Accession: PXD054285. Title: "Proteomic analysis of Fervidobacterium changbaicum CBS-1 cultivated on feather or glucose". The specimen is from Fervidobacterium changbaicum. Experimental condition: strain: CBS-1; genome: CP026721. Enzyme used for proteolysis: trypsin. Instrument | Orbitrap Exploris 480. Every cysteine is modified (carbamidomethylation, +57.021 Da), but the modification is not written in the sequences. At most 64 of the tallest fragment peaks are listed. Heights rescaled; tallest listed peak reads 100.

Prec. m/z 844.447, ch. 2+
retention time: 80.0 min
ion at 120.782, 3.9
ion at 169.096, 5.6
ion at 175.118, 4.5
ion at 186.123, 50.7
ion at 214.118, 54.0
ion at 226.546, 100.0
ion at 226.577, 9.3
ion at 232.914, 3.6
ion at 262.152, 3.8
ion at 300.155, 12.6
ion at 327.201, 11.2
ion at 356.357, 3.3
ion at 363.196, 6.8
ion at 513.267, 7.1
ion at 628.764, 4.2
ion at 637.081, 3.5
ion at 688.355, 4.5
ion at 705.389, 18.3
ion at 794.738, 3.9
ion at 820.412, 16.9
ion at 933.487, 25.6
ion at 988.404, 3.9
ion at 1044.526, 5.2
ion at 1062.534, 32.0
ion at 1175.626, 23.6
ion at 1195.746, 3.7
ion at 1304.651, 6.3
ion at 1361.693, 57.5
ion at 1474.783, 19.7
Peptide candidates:
* NVIGELELDQTLTSR | confident, 99%
Modified residues: none | Chemical formula: C71H122N20O27 | Share of listed intensity explained: 71% | Bonds covered: 11 of 14 | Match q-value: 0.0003 | Protein match: SPFH/Band 7/PHB domain protein (CBS1_01290, A0ABX5QPZ8) | Residues: 117-131 | Taxon: Fervidobacterium changbaicum | Observed mass: 1686.879 Da | Residues whose order the peaks leave open: N1-V2, Q10-L12
Peaks accounted for:
1361.69	y12+
214.12	b2+
186.12	a2+
1062.53	y9+
933.49	y8+
1175.63	y10+
1474.78	y13+
705.39	y6+
820.41	y7+
300.16	int IGE
327.20	b3+
513.27	b5+
363.20	y3+
1304.65	y11+
1044.53	y9-H2O+
688.36	y6-NH3+
175.12	y1+
262.15	y2+